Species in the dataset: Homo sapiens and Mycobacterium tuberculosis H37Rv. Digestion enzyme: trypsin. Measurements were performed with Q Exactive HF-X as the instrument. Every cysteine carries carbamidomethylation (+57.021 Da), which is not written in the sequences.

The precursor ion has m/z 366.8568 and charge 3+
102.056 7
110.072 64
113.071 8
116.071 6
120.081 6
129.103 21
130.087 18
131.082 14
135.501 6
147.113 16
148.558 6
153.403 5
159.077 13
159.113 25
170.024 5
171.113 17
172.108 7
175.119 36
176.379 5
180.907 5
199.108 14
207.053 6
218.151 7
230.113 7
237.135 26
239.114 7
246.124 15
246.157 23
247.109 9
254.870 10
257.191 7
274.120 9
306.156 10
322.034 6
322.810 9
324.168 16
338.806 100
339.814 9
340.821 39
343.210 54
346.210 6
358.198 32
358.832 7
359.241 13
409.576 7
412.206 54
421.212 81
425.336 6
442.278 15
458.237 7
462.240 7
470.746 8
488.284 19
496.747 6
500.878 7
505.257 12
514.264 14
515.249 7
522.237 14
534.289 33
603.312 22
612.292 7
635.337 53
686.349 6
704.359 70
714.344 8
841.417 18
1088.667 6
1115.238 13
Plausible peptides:
* ASVHTDELAR	confident, 99%
Modified residues: none | Chemical formula: C45H75N15O17 | Explained intensity: 41% | Bond coverage: 9 of 9 | Protein: GDP-mannose 4,6-dehydratase (gmdA, P71790) | Position in protein: 304-313 | Observed mass: 1097.549 Da | Order not fixed by the main ion series: none
What each peak is: 175.119 = y1; 246.157 = y2; 359.241 = y3; 488.284 = y4; 603.312 = y5; 704.359 = y6; 841.417 = y7; 421.212 = y7++; 470.746 = y8++; 514.264 = y9++; 159.077 = b2; 686.349 = y6-H2O; 412.206 = y7-H2O++; 505.257 = y9-H2O++; 131.082 = a2; 306.156 = SVH-H2O internal; 324.168 = SVH internal; 102.056 = immonium E; 110.072 = immonium H